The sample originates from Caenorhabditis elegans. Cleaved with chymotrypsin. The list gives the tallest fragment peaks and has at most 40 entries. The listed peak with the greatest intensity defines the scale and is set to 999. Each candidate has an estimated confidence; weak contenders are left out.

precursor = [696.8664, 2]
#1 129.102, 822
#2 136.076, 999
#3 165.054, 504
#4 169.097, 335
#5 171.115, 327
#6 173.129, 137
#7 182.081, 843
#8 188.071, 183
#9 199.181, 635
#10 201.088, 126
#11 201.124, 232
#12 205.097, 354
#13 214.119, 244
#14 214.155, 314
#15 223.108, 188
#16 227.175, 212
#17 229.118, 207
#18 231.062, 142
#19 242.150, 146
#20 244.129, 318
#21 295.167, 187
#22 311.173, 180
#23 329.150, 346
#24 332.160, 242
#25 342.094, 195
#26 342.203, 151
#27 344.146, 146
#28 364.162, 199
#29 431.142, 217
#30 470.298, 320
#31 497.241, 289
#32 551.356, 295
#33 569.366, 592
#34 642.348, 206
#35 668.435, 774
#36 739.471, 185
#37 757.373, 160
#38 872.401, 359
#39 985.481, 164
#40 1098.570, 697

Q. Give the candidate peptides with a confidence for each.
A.
1. LIDKVVAEDDLY - high

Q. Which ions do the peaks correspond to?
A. 136.076 (imm. Y) | 171.115 (int. VA) | 182.081 (y1) | 199.181 (a2) | 201.088 (int. AE) | 201.124 (int. ID-CO) | 227.175 (b2) | 229.118 (int. ID) | 231.062 (int. DD) | 244.129 (int. DK) | 295.167 (y2) | 342.203 (b3) | 344.146 (int. DDL) | 431.142 (int. AEDD) | 470.298 (b4) | 551.356 (b5-H2O) | 569.366 (b5) | 668.435 (b6) | 739.471 (b7) | 1098.570 (b10)

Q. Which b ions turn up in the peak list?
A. b2, b3, b4, b5, b6, b7 and b10.

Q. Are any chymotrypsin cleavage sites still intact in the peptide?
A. 2 found, after L1 and L11.